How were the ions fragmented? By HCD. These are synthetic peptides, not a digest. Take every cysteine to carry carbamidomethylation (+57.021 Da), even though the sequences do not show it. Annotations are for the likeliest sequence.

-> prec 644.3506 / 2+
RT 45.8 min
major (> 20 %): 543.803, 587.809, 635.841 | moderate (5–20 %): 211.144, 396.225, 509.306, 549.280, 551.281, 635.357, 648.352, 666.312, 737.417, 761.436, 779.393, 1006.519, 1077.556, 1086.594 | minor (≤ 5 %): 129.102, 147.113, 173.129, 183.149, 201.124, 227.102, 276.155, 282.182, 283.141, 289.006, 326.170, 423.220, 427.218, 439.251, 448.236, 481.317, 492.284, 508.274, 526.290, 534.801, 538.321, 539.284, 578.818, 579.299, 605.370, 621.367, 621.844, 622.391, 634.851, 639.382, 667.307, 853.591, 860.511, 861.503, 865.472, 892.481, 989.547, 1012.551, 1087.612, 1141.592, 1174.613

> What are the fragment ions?
147.113 (y1) | 276.155 (y2) | 423.220 (y3) | 551.281 (y4) | 666.312 (y5) | 779.393 (y6) | 892.481 (y7) | 1006.519 (y8) | 1077.556 (y9) | 539.284 (y9++) | 1174.613 (y10) | 587.809 (y10++) | 211.144 (b2) | 282.182 (b3) | 396.225 (b4) | 509.306 (b5) | 622.391 (b6) | 737.417 (b7) | 865.472 (b8) | 1012.551 (b9) | 1141.592 (b10) | 129.102 (y1-H2O) | 579.299 (y10-NH3++) | 492.284 (b5-NH3) | 605.370 (b6-NH3) | 183.149 (a2) | 635.841 (precursor-NH3++) | 283.141 (internal-PAN)

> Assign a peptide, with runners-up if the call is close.
1. LPANLLDQFEK (0.99)

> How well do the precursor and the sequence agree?
The mass error is -0.3 ppm, as the calculated m/z is 644.3508.

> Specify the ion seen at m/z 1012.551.
m/z 1012.551 is assigned as b9, that is, the first 9 residues (LPANLLDQF), charge 1+.

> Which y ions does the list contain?
y1, y2, y3, y4, y5, y6, y7, y8, y9 and y10.